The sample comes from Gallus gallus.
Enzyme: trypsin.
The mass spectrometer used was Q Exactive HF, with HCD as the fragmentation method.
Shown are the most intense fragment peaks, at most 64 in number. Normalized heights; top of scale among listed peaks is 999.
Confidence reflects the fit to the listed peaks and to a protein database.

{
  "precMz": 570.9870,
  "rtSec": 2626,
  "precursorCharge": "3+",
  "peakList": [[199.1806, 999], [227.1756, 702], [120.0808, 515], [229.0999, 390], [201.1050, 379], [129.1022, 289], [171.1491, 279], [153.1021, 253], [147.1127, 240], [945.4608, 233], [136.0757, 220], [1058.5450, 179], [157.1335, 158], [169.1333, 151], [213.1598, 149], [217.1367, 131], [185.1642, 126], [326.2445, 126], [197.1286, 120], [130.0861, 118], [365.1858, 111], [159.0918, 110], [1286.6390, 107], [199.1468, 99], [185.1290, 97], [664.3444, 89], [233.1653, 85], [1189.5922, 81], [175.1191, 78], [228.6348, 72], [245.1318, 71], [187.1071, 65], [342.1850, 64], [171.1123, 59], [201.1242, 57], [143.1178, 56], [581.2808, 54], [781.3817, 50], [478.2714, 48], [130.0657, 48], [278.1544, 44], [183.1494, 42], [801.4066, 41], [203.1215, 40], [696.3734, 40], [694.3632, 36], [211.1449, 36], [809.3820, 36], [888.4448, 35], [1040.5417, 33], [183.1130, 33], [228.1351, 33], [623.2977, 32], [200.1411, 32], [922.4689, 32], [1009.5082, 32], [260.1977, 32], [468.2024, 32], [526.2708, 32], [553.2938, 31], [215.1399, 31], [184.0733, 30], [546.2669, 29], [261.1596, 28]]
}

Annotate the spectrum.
{"199.1806": "a2", "227.1756": "b2", "229.0999": "int PM", "201.1050": "int PM-CO", "129.1022": "y1-H2O", "147.1127": "y1", "945.4608": "y8", "1058.5450": "y9", "169.1333": "int VP-CO", "213.1598": "int LV", "217.1367": "int MI-CO", "185.1642": "int LV-CO", "326.2445": "b3", "197.1286": "int VP", "130.0861": "y1-NH3", "365.1858": "y3", "159.0918": "imm(W)", "1286.6390": "y11", "664.3444": "y5", "1189.5922": "y10", "245.1318": "int MI", "342.1850": "int PMI", "171.1123": "int IG", "201.1242": "int LS", "143.1178": "int IG-CO", "478.2714": "y4", "278.1544": "y2", "801.4066": "y6", "888.4448": "y7", "1040.5417": "y9-H2O", "183.1130": "int LS-H2O", "623.2977": "int PMIGSH", "468.2024": "int GSHW"}

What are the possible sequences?
LLVVPMIGSHWLSMK 99%

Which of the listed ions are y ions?
y1, y2, y3, y4, y5, y6, y7, y8, y9, y10 and y11.